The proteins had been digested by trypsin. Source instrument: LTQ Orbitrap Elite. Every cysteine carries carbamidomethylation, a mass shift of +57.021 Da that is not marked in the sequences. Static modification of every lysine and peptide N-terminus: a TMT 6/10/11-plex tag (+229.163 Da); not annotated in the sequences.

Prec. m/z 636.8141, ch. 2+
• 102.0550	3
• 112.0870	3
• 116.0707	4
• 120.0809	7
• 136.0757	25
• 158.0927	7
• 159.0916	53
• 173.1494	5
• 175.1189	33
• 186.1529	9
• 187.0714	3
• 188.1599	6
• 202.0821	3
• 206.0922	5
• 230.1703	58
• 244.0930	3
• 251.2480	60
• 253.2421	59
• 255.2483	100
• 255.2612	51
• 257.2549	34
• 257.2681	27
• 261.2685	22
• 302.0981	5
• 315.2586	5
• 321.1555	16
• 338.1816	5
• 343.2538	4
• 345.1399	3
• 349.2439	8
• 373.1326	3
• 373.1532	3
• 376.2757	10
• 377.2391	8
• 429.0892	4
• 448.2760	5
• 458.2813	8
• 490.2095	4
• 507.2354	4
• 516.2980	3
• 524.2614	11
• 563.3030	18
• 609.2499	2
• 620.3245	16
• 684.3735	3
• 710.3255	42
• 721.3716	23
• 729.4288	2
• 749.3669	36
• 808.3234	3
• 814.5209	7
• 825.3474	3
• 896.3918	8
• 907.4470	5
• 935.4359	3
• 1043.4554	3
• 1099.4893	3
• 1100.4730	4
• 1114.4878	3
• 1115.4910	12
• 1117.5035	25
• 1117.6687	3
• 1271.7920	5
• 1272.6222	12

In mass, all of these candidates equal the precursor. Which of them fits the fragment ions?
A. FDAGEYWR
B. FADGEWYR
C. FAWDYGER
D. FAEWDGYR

Option B. b and y ions matched in the spectrum: 8 for A, 11 for B, 5 for C and 7 for D.

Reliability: 99%
Peak labels:
- y1, 175.1189
- y2, 338.1816
- y3, 524.2614
- y5, 710.3255
- y6, 825.3474
- y7, 896.3918
- b1, 377.2391
- b2, 448.2760
- b3, 563.3030
- b4, 620.3245
- b5, 749.3669
- y1-17, 158.0927
- y2-17, 321.1555
- y3-17, 507.2354
- y6-17, 808.3234
- a1, 349.2439
- a5, 721.3716
- precursor, 1272.6222
- int. ADG, 244.0930
- int. DGE, 302.0981
- int. ADGE, 373.1326
- int. GEW, 373.1532
- immonium E, 102.0550
- immonium R-17, 112.0870
- immonium F, 120.0809
- immonium Y, 136.0757
- immonium W, 159.0916
- intact tag, 230.1703